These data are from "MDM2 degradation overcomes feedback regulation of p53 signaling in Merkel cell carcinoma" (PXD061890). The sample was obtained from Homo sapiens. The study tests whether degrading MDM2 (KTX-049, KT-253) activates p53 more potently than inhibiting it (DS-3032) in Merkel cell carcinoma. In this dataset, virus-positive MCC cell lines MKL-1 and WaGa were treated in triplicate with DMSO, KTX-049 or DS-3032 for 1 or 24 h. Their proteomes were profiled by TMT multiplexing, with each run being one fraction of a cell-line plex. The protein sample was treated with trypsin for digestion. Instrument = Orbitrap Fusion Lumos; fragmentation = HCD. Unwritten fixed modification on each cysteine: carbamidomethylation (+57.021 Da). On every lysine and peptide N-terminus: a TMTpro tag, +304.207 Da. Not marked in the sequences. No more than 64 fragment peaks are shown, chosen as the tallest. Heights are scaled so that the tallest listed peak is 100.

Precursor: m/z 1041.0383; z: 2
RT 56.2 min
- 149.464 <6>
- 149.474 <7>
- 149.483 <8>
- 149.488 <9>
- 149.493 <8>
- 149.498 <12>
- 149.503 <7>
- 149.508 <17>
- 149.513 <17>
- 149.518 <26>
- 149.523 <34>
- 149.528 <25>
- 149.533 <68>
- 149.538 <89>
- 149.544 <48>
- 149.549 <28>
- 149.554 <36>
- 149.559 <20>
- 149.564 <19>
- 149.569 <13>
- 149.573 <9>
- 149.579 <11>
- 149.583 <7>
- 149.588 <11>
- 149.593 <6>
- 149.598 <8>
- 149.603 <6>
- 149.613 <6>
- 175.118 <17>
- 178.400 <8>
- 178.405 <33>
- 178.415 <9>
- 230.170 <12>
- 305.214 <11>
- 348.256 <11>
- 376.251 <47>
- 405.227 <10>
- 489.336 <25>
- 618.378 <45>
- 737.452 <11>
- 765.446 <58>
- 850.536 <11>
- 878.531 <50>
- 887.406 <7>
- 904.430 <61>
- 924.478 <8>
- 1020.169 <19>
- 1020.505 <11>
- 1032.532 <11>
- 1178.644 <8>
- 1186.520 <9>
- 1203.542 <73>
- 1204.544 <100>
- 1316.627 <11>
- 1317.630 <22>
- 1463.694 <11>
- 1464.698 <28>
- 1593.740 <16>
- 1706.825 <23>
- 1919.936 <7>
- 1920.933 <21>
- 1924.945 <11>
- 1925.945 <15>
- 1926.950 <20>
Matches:
  ALEFIPSDQQNEMVR, probability 99%
Formula: C84[13C]7H146N22[15N]2O29S
From protein: Pumilio homolog 1 (PUM1, Q14671)
Measured neutral mass: 2080.062 Da
Identified fragments:
m/z 175.118: y1
m/z 305.214: whole tag
m/z 348.256: a1
m/z 376.251: b1
m/z 405.227: y3
m/z 489.336: b2
m/z 618.378: b3
m/z 737.452: a4
m/z 765.446: b4
m/z 850.536: a5
m/z 878.531: b5
m/z 887.406: y7-NH3
m/z 904.430: y7
m/z 1032.532: p-NH3^2
m/z 1186.520: y10-NH3
m/z 1203.542: y10
m/z 1204.544: y10 isotope
m/z 1316.627: y11
m/z 1463.694: y12